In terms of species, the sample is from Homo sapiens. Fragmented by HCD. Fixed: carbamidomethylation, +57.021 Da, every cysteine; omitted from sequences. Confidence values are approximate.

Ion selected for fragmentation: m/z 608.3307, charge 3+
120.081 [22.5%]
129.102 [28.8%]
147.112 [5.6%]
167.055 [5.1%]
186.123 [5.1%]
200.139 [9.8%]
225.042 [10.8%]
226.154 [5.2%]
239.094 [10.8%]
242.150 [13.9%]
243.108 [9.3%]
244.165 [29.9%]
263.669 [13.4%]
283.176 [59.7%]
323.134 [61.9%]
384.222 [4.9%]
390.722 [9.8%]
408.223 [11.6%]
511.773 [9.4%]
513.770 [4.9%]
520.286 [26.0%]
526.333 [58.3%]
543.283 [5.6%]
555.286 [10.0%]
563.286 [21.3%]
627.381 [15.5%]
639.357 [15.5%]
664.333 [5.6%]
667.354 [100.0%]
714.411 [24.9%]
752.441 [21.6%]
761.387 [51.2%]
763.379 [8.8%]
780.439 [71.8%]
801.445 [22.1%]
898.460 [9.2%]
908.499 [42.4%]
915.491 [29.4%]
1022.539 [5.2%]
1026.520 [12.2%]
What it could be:
1) RLSYFLQNSSTPGKPK (confidence 0.99)
Modifications: none; Formula: C82H131N23O24; Calculated monoisotopic mass: 1821.9737 Da; Organism: Homo sapiens; Measured neutral mass: 1821.970 Da
What each peak is: 147.11 y1; 244.17 y2; 526.33 y5; 263.67 y5++; 627.38 y6; 714.41 y7; 801.45 y8; 915.49 y9; 520.29 b4; 667.35 b5; 780.44 b6; 390.72 b6++; 908.50 b7; 1022.54 b8; 511.77 b8++; 555.29 b9++; 129.10 y1-H2O; 226.15 y2-H2O; 898.46 y9-NH3; 1026.52 y10-NH3; 639.36 a5; 752.44 a6; 186.12 internal GK; 242.15 internal LQ; 243.11 internal QN; 283.18 internal PGK; 384.22 internal TPGK; 120.08 imm. F